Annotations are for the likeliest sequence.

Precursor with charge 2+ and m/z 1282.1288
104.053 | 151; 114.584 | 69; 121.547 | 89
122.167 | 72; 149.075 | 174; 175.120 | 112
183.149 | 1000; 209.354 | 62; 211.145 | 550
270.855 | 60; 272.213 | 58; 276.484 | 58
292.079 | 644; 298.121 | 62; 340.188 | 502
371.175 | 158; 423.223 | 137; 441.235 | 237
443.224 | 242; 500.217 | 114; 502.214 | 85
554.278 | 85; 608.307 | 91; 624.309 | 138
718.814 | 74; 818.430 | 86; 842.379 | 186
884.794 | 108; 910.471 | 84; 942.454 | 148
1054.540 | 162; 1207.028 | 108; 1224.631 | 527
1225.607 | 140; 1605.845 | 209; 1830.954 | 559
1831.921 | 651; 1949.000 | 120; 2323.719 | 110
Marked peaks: 175.120 is y1, 624.309 is y5, 842.379 is y7, 1054.540 is y9, 1224.631 is y11, 1605.845 is y15, 1831.921 is y17, 292.079 is b2, 502.214 is b4, 340.188 is int. PIE, 371.175 is int. C[Carbamidomethyl]PI, 441.235 is int. PIET, 500.217 is int. C[Carbamidomethyl]PIE, 608.307 is int. PEGPNI, 104.053 is immonium M
Top hit: MC[Carbamidomethyl]PIETPEGPNIGLIVSMANYTR
Assignment confidence: probable
Mods: carbamidomethylation on C2
Calculated monoisotopic mass: 2562.2281 Da
Precursor mass error: +5.8 ppm
Share of listed intensity explained: 48%
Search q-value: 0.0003

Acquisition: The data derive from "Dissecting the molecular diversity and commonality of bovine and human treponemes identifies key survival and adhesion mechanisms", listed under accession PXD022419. Recorded for this sample: material: cell pellet. Cleavage enzyme: trypsin. MS/MS acquired on Q Exactive.